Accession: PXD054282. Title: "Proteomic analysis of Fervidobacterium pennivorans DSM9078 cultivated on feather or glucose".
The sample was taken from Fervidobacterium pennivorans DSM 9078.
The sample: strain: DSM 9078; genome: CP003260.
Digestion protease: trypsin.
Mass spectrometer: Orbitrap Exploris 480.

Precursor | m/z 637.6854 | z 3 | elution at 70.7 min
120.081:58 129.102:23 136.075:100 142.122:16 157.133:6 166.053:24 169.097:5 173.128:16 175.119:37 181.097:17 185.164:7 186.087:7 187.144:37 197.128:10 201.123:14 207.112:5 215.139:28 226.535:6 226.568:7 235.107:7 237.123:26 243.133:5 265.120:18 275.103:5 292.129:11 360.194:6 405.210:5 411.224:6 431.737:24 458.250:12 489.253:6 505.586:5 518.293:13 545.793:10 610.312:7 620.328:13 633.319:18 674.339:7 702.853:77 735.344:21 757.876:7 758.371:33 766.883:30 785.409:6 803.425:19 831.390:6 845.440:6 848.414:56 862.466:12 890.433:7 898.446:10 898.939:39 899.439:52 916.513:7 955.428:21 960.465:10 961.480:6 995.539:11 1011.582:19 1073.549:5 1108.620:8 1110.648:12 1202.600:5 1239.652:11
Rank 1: VTLEKTPPELVADITER [0.99]
Chemical formula: C84H143N21O29
Intensity explained: 16%
Bond coverage: 8 of 16
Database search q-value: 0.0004
Species: Fervidobacterium pennivorans
Order taken from the database: V1-T2, L3-T6, P7-E9, V11-A12, T15-E16
Peak assignments:
173.128  a2
175.119  y1
201.123  b2
405.210  y3
518.293  y4
620.328  y11^2
633.319  y5
785.409  y7-18
803.425  y7
916.513  y8
995.539  b9
1108.620  b10
1239.652  y11